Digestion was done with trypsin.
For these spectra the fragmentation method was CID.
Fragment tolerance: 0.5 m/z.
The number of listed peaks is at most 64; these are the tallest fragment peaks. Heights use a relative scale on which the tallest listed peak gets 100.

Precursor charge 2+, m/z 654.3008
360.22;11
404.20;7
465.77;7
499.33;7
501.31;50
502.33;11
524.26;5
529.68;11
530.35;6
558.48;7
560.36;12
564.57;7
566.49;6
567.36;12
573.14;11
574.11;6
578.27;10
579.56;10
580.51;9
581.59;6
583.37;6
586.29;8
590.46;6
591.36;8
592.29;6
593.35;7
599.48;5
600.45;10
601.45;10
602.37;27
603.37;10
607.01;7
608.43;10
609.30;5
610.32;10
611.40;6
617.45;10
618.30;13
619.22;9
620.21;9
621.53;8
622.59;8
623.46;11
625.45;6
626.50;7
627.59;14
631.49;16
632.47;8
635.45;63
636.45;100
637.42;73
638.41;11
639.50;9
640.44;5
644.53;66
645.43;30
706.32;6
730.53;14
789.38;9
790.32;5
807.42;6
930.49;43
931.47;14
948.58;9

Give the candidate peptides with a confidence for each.
SSGQW[+31.9898]QTPGATR
P(correct): 0.90

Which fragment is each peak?
360.22: b4 | 404.20: y4 | 501.31: y5 | 502.33: y5 isotope | 567.36: y10 2+ | 578.27: b5 | 602.37: y6 | 603.37: y6 isotope | 706.32: b6 | 730.53: y7 | 789.38: b7-H2O | 807.42: b7 | 948.58: y8

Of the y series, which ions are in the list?
y4, y5, y6, y7, y8 and y10.